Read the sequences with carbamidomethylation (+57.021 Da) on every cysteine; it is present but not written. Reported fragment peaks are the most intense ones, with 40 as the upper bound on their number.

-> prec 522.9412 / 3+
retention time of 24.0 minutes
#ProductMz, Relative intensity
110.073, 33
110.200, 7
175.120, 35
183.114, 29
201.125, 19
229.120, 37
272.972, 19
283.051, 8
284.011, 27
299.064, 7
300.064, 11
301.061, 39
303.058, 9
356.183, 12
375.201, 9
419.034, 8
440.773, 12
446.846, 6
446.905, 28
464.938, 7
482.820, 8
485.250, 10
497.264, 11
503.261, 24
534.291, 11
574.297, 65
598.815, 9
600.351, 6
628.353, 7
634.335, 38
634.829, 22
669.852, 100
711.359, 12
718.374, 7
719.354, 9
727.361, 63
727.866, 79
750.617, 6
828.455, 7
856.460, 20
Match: LDAAERTVHAQAER (firm)
Modifications: none
Formula: C64H107N23O23
Theoretical neutral mass: 1565.7910 Da
Error: +6.9 ppm
Neutral mass: 1565.802 Da
Annotated peaks: imm(H) at 110.07, y1 at 175.12, a2 at 201.13, b2 at 229.12, y6++ at 356.18, y3 at 375.20, y12+++ at 446.91, y4-H2O at 485.25, b9++ at 497.26, y4 at 503.26, y9++ at 534.29, y5 at 574.30, y10++ at 598.82, y11++ at 634.34, y12++ at 669.85, y6 at 711.36, y13++ at 727.36, y13++ M+1 at 727.87, b8 at 856.46

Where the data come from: Taxon: Homo sapiens. Protease for the digest: trypsin. Tandem mass spectra were obtained by HCD.